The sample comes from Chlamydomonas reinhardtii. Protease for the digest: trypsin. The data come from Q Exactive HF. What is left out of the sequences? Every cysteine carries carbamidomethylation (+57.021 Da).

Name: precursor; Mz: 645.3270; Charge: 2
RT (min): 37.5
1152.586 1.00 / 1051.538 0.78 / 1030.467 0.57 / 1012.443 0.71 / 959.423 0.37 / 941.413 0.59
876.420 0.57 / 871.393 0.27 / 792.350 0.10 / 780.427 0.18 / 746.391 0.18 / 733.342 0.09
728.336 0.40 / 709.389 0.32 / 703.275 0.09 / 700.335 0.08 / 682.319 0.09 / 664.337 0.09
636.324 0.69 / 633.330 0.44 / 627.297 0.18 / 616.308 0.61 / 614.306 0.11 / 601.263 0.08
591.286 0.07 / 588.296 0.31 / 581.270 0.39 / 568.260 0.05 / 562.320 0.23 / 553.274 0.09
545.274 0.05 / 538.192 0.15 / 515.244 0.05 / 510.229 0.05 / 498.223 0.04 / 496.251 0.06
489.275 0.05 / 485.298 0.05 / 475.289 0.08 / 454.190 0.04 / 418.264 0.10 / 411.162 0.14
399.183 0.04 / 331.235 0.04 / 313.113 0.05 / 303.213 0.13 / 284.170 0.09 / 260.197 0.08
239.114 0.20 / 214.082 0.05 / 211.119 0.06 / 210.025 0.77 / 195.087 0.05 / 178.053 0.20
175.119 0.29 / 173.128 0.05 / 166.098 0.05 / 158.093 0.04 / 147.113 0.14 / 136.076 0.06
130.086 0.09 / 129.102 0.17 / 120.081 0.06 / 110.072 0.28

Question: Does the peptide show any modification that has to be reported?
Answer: No reportable modification.

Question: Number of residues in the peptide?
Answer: It contains 13 residues.

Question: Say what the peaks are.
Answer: [(110.07, "imm H"), (120.08, "imm F"), (129.10, "y1-H2O"), (130.09, "y1-NH3"), (147.11, "y1"), (211.12, "a2"), (239.11, "b2"), (260.20, "y2"), (331.24, "y3"), (399.18, "b8-H2O^2"), (411.16, "b4"), (418.26, "y4"), (475.29, "y5"), (510.23, "b5"), (553.27, "a6"), (562.32, "y6"), (581.27, "b6"), (636.32, "p-H2O^2"), (709.39, "y7"), (728.34, "b7"), (780.43, "y8"), (941.41, "b10-H2O"), (959.42, "b10"), (1012.44, "b11-H2O"), (1030.47, "b11"), (1051.54, "y11"), (1152.59, "y12")]

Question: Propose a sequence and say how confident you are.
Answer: HTGDVAFSGSAIK - confident

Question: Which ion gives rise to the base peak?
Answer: m/z 1152.586, ion y12, the last 12 residues (TGDVAFSGSAIK), charge 1+.

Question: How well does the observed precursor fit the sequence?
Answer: The error is -1.3 ppm, given a calculated m/z of 645.3279.

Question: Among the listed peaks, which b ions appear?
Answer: b2, b4, b5, b6, b7, b10 and b11.

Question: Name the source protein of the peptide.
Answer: Plasma membrane ATPase (PMA2, Q93Z22), residues 203 to 215.